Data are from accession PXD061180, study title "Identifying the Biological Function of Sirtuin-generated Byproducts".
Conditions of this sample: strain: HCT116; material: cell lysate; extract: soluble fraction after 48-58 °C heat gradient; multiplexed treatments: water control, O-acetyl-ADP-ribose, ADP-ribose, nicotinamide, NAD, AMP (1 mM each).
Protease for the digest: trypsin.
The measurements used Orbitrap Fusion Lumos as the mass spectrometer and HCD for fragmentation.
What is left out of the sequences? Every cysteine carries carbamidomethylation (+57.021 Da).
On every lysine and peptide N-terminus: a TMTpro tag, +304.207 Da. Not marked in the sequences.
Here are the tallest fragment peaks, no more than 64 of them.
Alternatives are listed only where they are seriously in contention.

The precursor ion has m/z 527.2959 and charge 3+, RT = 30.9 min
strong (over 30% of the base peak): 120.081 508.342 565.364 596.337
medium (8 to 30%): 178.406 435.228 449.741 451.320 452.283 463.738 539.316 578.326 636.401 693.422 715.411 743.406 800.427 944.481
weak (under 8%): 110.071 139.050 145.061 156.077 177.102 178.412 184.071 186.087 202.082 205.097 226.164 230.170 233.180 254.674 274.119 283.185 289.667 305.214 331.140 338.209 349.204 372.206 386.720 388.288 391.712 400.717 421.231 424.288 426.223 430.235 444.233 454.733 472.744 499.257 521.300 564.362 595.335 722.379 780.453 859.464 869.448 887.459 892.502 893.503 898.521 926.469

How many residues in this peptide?
Residues: 11.

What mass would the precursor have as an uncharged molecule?
Computed: 1578.866 Da. Method: (m/z − 1.00728) × 3.

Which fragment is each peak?
120.081 [imm(F)]; 145.061 [SG internal]; 177.102 [GF-CO internal]; 184.071 [GSG-H2O internal]; 186.087 [GAG internal]; 202.082 [GSG internal]; 205.097 [GF internal]; 226.164 [y1++]; 254.674 [y2++]; 283.185 [y3++]; 305.214 [cleaved tag]; 424.288 [a1+]; 451.320 [y1+]; 452.283 [b1+]; 508.342 [y2+]; 539.316 [b2+]; 565.364 [y3+]; 578.326 [b3-H2O+]; 596.337 [b3+]; 636.401 [y4+]; 693.422 [y5+]; 715.411 [a4+]; 743.406 [b4+]; 780.453 [y6+]; 800.427 [b5+]; 859.464 [a6+]; 869.448 [b6-H2O+]; 887.459 [b6+]; 926.469 [b7-H2O+]; 944.481 [b7+]

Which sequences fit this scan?
FSGFGSGAGGK
How sure: 0.99